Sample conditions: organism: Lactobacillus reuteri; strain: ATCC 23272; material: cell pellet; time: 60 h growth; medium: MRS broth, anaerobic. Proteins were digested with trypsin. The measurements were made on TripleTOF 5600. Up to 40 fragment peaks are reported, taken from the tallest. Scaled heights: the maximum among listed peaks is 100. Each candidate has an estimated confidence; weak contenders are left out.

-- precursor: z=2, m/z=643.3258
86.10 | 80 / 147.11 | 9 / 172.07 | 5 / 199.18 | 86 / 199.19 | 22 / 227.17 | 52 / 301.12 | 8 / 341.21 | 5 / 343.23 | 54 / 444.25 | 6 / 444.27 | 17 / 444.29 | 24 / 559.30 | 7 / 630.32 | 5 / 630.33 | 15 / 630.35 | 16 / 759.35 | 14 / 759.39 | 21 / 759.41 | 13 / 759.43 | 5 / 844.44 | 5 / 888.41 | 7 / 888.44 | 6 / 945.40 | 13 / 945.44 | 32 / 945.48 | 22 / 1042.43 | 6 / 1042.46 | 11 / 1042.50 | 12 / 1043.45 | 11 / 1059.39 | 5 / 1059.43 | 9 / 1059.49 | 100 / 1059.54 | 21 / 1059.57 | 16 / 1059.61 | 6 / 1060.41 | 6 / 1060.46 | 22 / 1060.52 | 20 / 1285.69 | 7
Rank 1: LINGEEADTPVK, almost certain
Modifications: none
Chemical formula: C55H92N14O21
Explained intensity: 64%
Backbone bonds with an ion: 9 of 11
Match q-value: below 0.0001
Neutral mass: 1284.637 Da
Fragment matches:
ion	m/z
y10	1059.49
a2	199.18
immonium L/I	86.10
y3	343.23
b2	227.17
y9	945.44
y4	444.29
y7	759.39
y6	630.35
y10-NH3	1042.46
y1	147.11
y5	559.30
y8	888.44
b3	341.21
NG internal	172.07